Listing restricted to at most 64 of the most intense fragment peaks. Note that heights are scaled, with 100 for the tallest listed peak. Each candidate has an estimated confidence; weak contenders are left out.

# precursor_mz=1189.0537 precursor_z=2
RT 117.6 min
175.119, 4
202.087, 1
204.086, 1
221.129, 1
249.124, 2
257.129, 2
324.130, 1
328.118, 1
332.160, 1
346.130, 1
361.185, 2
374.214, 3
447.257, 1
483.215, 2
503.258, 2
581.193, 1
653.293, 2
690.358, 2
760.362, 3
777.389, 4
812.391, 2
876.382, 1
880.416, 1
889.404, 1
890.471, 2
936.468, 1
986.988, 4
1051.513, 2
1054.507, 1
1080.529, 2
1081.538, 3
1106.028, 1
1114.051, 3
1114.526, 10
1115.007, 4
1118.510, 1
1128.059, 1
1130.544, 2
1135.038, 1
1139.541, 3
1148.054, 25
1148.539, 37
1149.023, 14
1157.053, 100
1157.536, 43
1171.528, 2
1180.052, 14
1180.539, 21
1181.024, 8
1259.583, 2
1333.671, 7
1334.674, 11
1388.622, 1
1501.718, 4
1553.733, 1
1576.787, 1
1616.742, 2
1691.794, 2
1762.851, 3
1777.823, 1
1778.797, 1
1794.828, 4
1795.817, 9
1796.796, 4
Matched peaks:
- y1, 175.119
- y3, 374.214
- y4, 503.258
- y6, 760.362
- y7, 889.404
- y9, 1130.544
- y10, 1259.583
- y11, 1388.622
- y12, 1501.718
- y13, 1616.742
- y15++, 936.468
- y16++, 986.988
- y17++, 1051.513
- b7, 876.382
- b9, 1118.510
- b7-CH4SO, 812.391
- prec-CH4SO++, 1157.053
- prec-H2O++, 1180.052
- prec-NH3++, 1180.539
Proposed sequence: QM(ox)ETVRDLEEQLEQEEQAR
Match confidence: 0.99
Mods: oxidation on M2; Mass error: +2.7 ppm; Explained intensity: 42%; Backbone bonds with an ion: 13 of 18; From protein: Myosin-11 (nmy-1, Q20641); Protein positions: 947-965; Observed mass: 2376.093 Da; Stretches of unproven order: Q1-M2, V5-R6, Q11-L12, Q14-E15, Q17-A18

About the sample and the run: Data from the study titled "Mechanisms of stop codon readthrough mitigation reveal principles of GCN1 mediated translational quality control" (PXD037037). Species listed for the study: Caenorhabditis elegans and Homo sapiens. Peptides were generated by digestion with trypsin. Instrument: Q Exactive HF, HCD.